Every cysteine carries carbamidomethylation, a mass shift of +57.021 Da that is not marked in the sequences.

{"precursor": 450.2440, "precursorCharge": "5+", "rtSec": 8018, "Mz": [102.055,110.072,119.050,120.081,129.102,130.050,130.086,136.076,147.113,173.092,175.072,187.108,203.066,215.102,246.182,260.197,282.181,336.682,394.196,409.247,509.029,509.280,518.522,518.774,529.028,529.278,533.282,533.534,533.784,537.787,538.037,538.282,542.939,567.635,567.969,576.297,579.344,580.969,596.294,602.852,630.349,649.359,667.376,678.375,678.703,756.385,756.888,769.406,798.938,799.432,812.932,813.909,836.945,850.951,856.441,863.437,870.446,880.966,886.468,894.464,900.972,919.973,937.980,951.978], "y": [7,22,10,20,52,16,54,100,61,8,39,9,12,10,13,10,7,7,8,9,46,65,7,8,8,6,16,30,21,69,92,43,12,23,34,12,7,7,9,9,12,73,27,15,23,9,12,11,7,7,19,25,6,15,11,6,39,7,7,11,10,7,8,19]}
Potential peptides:
  VDSGYRVHEELRNLGLYVK, 99%
Modified residues: none; Elemental formula: C100H159N29O30; Theoretical neutral mass: 2246.1808 Da; Intensity explained: 37%; From protein: Neutral alpha-glucosidase AB (GANAB, Q14697); Observed mass: 2246.184 Da; Residues whose order the peaks leave open: V1-D2, Y5-H8, E10-L14
Matched peaks:
mz,ion
147.113,y1
246.182,y2
409.247,y3
579.344,y5
602.852,y10²⁺
667.376,y11²⁺
630.349,y15³⁺
649.359,y16³⁺
678.375,y17³⁺
215.102,b2
863.437,b15²⁺
919.973,b16²⁺
129.102,y1-H2O
130.086,y1-NH3
187.108,a2
102.055,imm E
110.072,imm H
136.076,imm Y
678.703,y17³⁺ M+1

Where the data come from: Sample species: Homo sapiens. Digestion protease: trypsin. Fragmentation was done with HCD.